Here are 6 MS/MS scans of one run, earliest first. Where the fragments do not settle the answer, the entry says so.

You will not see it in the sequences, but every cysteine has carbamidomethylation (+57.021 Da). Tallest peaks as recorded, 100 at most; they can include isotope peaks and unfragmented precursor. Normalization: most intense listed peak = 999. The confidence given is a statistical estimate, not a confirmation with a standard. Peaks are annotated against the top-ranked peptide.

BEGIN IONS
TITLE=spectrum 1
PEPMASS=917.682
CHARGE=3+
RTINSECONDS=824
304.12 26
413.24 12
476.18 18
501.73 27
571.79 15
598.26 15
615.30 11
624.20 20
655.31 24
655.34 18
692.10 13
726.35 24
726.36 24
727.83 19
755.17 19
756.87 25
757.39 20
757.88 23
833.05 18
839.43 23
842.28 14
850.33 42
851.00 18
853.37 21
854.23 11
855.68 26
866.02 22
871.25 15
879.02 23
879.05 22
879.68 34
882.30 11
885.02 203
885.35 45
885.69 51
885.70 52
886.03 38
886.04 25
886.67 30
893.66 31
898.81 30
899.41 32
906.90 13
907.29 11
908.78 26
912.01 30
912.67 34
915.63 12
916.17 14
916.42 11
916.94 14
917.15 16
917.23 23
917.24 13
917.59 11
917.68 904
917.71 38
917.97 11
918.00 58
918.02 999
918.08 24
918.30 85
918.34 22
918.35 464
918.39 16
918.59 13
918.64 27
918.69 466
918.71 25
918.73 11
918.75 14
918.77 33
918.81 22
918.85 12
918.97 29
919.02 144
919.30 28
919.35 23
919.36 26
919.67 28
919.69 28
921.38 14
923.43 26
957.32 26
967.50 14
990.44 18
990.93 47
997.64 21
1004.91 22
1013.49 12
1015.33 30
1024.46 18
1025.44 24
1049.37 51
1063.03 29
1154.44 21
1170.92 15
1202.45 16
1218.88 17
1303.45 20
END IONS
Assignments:
655.31 → y5
726.35 → y6
755.17 → b7-H3PO4
756.87 → y13++
839.43 → y7
885.02 → p-H3PO4+++
885.35 → p-H3PO4+++ 13C
885.69 → p-H3PO4+++ 13C2
886.03 → p-H3PO4+++ 13C3
912.01 → p-NH3+++
967.50 → y8
Sequence: S[+79.9663]DGACDS[+79.9663]PSSDKENSSQIAQDHQK
Assignment confidence: likely
Also possible: S[+79.9663]DGACDSPS[+79.9663]SDKENSSQIAQDHQK, long shot
The fragments leave the site open.

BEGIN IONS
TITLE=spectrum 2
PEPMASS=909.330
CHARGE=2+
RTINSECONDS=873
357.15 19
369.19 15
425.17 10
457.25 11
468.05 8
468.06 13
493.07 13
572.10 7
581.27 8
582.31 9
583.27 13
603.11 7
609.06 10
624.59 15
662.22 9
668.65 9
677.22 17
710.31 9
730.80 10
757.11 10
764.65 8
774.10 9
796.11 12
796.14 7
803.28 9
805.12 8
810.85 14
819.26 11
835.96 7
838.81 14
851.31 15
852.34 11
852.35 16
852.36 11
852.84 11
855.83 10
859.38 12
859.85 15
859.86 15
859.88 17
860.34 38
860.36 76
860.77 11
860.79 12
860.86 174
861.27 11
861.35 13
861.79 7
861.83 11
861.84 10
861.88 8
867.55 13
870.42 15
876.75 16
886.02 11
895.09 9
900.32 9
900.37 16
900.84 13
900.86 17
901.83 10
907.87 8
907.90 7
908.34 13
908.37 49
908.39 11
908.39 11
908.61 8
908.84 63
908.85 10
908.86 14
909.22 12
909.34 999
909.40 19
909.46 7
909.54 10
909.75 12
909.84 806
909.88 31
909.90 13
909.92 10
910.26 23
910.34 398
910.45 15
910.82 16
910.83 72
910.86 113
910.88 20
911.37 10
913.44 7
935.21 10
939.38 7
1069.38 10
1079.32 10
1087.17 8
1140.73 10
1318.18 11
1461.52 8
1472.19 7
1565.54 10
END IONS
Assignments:
369.19 → b3
581.27 → b5
662.22 → y4
860.34 → p-H3PO4++
900.32 → p-H2O++
Sequence: RPDPDSDEDEDY[+79.9663]ER
Assignment confidence: toss-up
Also possible: RPDPDS[+79.9663]DEDEDYER, long shot
The fragments leave the site open.

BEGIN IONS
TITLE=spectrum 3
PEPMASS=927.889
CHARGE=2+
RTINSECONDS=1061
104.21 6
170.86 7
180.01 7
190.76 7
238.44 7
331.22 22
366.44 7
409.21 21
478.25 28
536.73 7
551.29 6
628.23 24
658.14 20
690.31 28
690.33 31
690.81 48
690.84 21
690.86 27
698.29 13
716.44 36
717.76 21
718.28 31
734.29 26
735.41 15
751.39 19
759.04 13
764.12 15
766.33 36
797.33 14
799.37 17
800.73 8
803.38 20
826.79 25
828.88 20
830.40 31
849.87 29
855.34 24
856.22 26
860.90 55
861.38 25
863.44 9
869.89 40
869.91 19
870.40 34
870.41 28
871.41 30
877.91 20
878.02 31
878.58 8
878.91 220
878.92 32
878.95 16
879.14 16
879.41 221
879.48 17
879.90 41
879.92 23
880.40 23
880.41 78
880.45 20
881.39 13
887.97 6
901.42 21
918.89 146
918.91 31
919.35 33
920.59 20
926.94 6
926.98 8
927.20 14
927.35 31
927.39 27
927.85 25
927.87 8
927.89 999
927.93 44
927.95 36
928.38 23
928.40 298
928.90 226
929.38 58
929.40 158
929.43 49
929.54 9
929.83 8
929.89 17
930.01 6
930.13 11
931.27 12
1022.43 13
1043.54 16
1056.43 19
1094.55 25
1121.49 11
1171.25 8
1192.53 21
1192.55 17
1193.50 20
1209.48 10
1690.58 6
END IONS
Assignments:
690.81 → y13++
734.29 → b7
878.91 → p-H3PO4++
918.89 → p-H2O++
927.89 → p++
1022.43 → y9
1094.55 → y11-H3PO4
1121.49 → y10
1192.53 → y11
Sequence: EESESTAVGQAHSDIS[+79.9663]K
Assignment confidence: toss-up
Also possible: EESESTAVGQAHS[+79.9663]DISK, long shot
The fragments leave the site open.
From protein: A-kinase anchor protein 12 (AKAP12, Q02952); Location: 1616-1632; Species: Homo sapiens

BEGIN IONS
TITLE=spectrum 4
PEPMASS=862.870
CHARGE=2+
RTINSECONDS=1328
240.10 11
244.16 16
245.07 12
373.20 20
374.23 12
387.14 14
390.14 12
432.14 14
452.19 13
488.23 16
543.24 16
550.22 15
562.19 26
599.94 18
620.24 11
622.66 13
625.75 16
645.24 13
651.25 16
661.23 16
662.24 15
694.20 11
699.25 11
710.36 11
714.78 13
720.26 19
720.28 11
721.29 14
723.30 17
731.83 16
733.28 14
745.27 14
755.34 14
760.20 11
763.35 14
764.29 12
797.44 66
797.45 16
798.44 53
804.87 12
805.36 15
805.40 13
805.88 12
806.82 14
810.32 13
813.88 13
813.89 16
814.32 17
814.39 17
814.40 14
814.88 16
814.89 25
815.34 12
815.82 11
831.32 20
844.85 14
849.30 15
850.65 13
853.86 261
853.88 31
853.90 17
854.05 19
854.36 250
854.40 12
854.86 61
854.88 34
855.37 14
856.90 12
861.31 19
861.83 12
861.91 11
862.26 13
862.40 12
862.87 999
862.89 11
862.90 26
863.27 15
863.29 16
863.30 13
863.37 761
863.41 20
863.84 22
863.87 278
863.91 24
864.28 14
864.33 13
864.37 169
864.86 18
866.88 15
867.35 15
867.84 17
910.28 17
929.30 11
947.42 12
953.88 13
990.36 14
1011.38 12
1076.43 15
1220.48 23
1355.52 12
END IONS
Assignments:
373.20 → y3
488.23 → y4
543.24 → b5-H3PO4
797.44 → y7
798.44 → y7 13C
813.88 → p-H3PO4++
814.39 → p-H3PO4++ 13C
814.89 → p-H3PO4++ 13C2
853.86 → p-H2O++
862.87 → p++
910.28 → b8-H2O
1220.48 → b11-NH3
Sequence: ESEKS[+79.9663]DGDPIVDPEK
Assignment confidence: likely
Also possible: ES[+79.9663]EKSDGDPIVDPEK, long shot
The fragments leave the site open.
From protein: SWI/SNF complex subunit SMARCC2 (SMARCC2, Q8TAQ2); Location: 809-823; Species: Homo sapiens

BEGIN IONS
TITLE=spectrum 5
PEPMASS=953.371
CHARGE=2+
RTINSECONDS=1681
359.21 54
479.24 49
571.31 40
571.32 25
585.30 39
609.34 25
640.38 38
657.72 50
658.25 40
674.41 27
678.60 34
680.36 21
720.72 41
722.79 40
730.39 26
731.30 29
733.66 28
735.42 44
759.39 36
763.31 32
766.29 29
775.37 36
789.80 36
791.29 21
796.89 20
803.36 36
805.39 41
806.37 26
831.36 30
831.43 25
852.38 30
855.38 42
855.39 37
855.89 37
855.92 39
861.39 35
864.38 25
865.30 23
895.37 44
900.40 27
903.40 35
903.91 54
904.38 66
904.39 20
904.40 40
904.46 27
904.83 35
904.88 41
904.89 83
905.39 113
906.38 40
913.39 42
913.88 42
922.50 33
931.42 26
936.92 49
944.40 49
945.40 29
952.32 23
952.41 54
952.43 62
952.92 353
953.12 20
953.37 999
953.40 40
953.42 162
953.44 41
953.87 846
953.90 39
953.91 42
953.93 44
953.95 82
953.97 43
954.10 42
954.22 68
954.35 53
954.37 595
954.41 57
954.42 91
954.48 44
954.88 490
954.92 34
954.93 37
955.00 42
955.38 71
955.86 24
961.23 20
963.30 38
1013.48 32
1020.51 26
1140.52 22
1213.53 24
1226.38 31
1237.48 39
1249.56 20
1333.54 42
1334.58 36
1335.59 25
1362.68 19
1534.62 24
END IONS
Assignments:
680.36 → y6
904.38 → p-H3PO4++
953.37 → p++
1213.53 → y11
1226.38 → b10
Sequence: T[+79.9663]RTSS[+79.9663]EASMDAAYLDK
Assignment confidence: long shot
Also possible: TRTS[+79.9663]S[+79.9663]EASMDAAYLDK, long shot; T[+79.9663]RTS[+79.9663]SEASMDAAYLDK, long shot; T[+79.9663]RT[+79.9663]SSEASMDAAYLDK, long shot
The fragments leave the site open.

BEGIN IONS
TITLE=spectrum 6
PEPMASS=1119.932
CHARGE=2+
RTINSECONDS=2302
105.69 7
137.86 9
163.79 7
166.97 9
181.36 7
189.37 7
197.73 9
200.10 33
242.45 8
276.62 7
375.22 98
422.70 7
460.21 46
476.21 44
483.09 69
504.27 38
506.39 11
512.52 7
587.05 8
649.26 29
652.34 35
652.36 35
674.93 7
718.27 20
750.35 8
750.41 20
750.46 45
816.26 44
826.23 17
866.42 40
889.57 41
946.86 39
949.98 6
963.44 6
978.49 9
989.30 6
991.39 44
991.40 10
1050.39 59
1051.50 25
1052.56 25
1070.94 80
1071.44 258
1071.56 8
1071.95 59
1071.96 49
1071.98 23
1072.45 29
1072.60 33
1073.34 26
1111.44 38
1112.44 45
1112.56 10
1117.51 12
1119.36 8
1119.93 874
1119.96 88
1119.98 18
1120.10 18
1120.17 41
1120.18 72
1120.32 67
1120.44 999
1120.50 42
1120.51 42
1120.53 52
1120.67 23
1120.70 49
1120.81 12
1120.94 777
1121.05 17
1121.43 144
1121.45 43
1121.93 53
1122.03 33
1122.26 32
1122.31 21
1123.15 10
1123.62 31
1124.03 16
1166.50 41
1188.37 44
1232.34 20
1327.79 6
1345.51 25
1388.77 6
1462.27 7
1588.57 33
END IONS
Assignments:
375.22 → y3
476.21 → b5
504.27 → y4
750.41 → y6
946.86 → y16-H2O++
991.39 → y17++
1051.50 → y9
1070.94 → p-H3PO4++
1073.34 → b10
1111.44 → p-NH3++
1119.93 → p++
1166.50 → y10
1188.37 → b11
Sequence: GAEAFGDS[+79.9663]EEDGEDVFEVEK
Assignment confidence: very likely
Modified residues: phosphorylation on S8; Theoretical neutral mass: 2237.8525 Da; Bond coverage: 7 of 19; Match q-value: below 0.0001; From protein: M-phase phosphoprotein 8 (MPHOSPH8, Q99549); Location: 44-63; Species: Homo sapiens

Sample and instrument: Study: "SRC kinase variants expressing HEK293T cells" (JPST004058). The sample was taken from Homo sapiens. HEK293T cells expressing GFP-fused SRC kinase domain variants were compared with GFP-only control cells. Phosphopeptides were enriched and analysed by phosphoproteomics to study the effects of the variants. Recorded for this sample: strain: HEK293T; material: cell lysate; extract: TiO2 phosphopeptide enrichment. enzyme=trypsin.